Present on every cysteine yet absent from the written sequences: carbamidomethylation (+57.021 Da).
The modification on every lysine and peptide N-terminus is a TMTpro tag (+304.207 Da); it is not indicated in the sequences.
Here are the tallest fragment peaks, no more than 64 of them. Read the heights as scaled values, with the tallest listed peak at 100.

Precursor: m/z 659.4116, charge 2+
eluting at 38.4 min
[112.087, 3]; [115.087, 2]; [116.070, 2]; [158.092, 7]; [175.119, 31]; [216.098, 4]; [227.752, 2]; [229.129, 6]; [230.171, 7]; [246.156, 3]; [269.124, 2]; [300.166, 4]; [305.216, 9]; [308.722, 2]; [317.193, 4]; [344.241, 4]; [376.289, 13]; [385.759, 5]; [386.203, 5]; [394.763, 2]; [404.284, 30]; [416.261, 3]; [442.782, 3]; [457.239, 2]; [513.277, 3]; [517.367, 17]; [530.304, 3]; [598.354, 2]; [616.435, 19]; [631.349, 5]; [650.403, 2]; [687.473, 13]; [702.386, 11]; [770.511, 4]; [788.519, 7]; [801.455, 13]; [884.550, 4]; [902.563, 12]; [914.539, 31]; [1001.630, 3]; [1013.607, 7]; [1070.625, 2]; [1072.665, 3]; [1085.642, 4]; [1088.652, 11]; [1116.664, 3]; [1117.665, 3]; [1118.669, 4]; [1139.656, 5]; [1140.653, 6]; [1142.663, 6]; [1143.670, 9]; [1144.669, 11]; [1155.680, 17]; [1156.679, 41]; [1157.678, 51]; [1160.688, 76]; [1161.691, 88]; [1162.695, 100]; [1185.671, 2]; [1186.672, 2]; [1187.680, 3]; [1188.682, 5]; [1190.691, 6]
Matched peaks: 175.119 = y1+, 246.156 = y2+, 317.193 = y3+, 416.261 = y4+, 530.304 = y5+, 631.349 = y6+, 702.386 = y7+, 801.455 = y8+, 914.539 = y9+, 404.284 = b1+, 517.367 = b2+, 616.435 = b3+, 687.473 = b4+, 788.519 = b5+, 902.563 = b6+, 1001.630 = b7+, 1072.665 = b8+, 158.092 = y1-NH3+, 229.129 = y2-NH3+, 300.166 = y3-NH3+, 513.277 = y5-NH3+, 770.511 = b5-H2O+, 884.550 = b6-H2O+, 376.289 = a1+, 650.403 = precursor-H2O++, 386.203 = internal VATN, 112.087 = imm R-NH3, 305.216 = cleaved tag
ID: VLVATNVAAR, 0.99
Mods: only the fixed ones | Calculated mass: 1316.8101 Da | Precursor error: -1.1 ppm | Neutral mass: 1316.809 Da | Order not fixed by the main ion series: none

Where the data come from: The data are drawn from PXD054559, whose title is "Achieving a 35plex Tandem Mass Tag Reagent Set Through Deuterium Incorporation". The sample was obtained from Homo sapiens. Experimental condition: material: cells. Cleaved with trypsin. Method used for fragmentation: HCD.